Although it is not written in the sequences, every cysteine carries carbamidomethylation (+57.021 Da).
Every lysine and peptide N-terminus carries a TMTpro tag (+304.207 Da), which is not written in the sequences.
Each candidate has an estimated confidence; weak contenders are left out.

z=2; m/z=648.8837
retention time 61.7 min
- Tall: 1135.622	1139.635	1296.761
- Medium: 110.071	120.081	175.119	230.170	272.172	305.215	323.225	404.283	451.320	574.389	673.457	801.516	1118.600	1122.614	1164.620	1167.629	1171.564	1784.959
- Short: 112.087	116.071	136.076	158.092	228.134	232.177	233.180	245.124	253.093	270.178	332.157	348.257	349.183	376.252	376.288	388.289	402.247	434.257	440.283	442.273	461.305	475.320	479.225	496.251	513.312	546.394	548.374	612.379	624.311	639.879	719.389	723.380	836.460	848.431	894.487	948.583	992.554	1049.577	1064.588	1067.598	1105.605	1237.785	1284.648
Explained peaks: {"175.12": "y1", "349.18": "y3", "496.25": "y4", "624.31": "y5", "723.38": "y6", "836.46": "y7", "404.28": "b1", "461.31": "b2", "574.39": "b3", "673.46": "b4", "801.52": "b5", "948.58": "b6", "158.09": "y1-NH3", "245.12": "y2-NH3", "332.16": "y3-NH3", "479.23": "y4-NH3", "376.29": "a1", "546.39": "a3", "639.88": "p-H2O++", "1296.76": "p", "112.09": "immonium R-NH3", "120.08": "immonium F", "305.22": "tag ion"}
Proposed sequence: VGLVQFSSR
Match probability: 0.99
Next best: none found
Mods: only the fixed ones | Monoisotopic mass: 1295.7522 Da | Backbone bonds with an ion: 7 of 8 | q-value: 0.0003 | Residues the ladder does not order: none

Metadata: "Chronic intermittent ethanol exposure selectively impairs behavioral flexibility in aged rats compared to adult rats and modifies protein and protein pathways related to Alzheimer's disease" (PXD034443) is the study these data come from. The sample analysed here came from Rattus norvegicus. Recorded for this sample: material: hippocampus; time: aged (70 weeks old at start); tmt mix: ethanol gavage and water gavage rats; fraction: 15. Protease: trypsin. Instrument for these spectra: Q Exactive HF.